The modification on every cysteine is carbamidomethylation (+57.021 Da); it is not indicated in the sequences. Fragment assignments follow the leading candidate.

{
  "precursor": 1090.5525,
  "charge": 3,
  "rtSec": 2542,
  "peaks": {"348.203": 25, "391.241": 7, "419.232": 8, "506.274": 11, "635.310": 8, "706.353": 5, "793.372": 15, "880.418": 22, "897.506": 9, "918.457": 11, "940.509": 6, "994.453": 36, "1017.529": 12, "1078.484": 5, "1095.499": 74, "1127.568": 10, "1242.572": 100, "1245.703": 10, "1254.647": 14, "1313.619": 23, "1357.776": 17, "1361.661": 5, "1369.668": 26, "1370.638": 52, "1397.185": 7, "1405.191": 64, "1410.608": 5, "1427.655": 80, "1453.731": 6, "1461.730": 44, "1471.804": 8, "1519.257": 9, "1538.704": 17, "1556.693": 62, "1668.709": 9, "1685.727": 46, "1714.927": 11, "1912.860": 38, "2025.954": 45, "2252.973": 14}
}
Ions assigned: 391.241 y(3), 506.274 y(4), 635.310 y(5), 706.353 y(6), 793.372 y(7), 880.418 y(8), 994.453 y(9), 1095.499 y(10), 1242.572 y(11), 1313.619 y(12), 1370.638 y(13), 1427.655 y(14), 1556.693 y(15), 1685.727 y(16), 1912.860 y(18), 2025.954 y(19), 1254.647 y(24) 2+, 1369.668 y(26) 2+, 1405.191 y(27) 2+, 1461.730 y(28) 2+, 918.457 b(9), 1017.529 b(10), 1357.776 b(13), 1471.804 b(14), 1078.484 y(10)-NH3, 1410.608 y(14)-NH3, 1538.704 y(15)-H2O, 1668.709 y(16)-NH3
Matches:
  YAILADDGVVKVLNLEEGGAFTNSSAEDMLK (prob. 99%)
Chemical formula: C143H229N35O50S
Calculated mass: 3268.6173 Da
Intensity explained: 88%
Bonds covered: 23 of 30
Order taken from the database: Y1-I3, G8-V9, K11-V12, M29-K31

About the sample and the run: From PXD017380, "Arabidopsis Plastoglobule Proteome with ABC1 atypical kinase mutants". Sample origin: Arabidopsis thaliana. The sample: strain: Col-0; time: 2.5 weeks growth; medium: soil, 16 hour photoperiod. The peptides come from proteins digested with trypsin. The peptides were measured on Q Exactive.